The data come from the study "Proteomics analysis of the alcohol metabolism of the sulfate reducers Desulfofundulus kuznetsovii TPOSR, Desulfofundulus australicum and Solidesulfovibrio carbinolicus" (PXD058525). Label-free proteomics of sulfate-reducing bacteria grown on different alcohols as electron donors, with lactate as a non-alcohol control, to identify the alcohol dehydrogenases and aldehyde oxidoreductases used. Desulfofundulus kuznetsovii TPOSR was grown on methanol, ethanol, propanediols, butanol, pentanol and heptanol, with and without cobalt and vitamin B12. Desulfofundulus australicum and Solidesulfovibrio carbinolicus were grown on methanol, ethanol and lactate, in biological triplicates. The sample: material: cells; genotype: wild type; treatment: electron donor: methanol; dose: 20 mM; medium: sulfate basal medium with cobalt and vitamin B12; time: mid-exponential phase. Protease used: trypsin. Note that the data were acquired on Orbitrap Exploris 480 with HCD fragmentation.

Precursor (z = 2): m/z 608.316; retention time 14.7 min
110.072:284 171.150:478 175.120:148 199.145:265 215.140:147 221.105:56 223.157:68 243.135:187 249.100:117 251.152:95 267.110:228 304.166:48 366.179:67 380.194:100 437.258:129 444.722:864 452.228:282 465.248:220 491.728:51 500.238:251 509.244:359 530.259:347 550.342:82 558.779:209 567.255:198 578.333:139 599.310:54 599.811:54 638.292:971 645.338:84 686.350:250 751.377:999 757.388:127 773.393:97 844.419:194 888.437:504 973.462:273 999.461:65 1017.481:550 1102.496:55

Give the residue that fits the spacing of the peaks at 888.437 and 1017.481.
The two peaks differ by 129.044; this matches glutamate (E), residue mass 129.043.

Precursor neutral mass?
1214.617 Da [(m/z − 1.00728) × 2].

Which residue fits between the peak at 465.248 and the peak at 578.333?
That is a gap of 113.085, so it matches leucine or isoleucine (L/I) (residue mass 113.084).

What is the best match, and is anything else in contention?
VVEHLADNYR
Estimated probability: 99%

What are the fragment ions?
110.072 is Imm-H | 171.150 is a2 | 175.120 is y1 | 199.145 is b2 | 223.157 is int(HL-CO) | 249.100 is int(EH-H2O) | 251.152 is int(HL) | 267.110 is int(EH) | 366.179 is int(VEH) | 380.194 is int(EHL) | 444.722 is y7^2 | 452.228 is y3 | 465.248 is b4 | 500.238 is y8-H2O^2 | 509.244 is y8^2 | 550.342 is a5 | 558.779 is y9^2 | 567.255 is y4 | 578.333 is b5 | 599.310 is prec-H2O^2 | 599.811 is prec-H2O^2 isotope | 638.292 is y5 | 751.377 is y6 | 888.437 is y7 | 999.461 is y8-H2O | 1017.481 is y8
Apparently also in the isolation window: LEESAGVPEER, 2+, precursor 608.30. Ions: 243.135 is b2 | 304.166 is y2 | 530.259 is y4 | 686.350 is y6 | 757.388 is y7 | 844.419 is y8 | 973.462 is y9